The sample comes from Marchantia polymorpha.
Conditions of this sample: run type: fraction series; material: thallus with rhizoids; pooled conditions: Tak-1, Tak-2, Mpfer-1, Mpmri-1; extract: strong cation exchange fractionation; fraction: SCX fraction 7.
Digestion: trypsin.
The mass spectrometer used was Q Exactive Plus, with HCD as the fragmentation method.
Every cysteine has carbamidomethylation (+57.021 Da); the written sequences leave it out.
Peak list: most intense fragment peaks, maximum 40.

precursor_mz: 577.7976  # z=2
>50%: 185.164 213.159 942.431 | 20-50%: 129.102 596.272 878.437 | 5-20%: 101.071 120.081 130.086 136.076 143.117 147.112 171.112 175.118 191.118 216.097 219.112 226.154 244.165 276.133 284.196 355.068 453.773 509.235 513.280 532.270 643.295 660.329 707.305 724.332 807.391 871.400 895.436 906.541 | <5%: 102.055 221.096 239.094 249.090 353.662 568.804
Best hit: LVAFQSTM(+15.99)NK (99%)
Elemental formula: C50H83N13O16S; Calculated monoisotopic mass: 1153.5801 Da; Error: +0.4 ppm; Matched intensity: 79%; Backbone bonds with an ion: 6 of 9; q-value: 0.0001; Neutral mass: 1153.581 Da; Order taken from the database: L1-V2, T7-N9
Fragment assignments:
- y1, 147.112
- y4, 509.235
- y5, 596.272
- y6, 724.332
- y7, 871.400
- y8, 942.431
- b2, 213.159
- b3, 284.196
- y1-H2O, 129.102
- y1-NH3, 130.086
- y5-CH4SO, 532.270
- y6-CH4SO, 660.329
- y6-NH3, 707.305
- y6-H2O++, 353.662
- y8-CH4SO, 878.437
- a2, 185.164
- VA-CO internal, 143.117
- VA internal, 171.112
- AF-CO internal, 191.118
- QS internal, 216.097
- AF internal, 219.112
- TM(+15.99)-CO internal, 221.096
- TM(+15.99) internal, 249.090
- FQ internal, 276.133
- imm(Q), 101.071
- imm(F), 120.081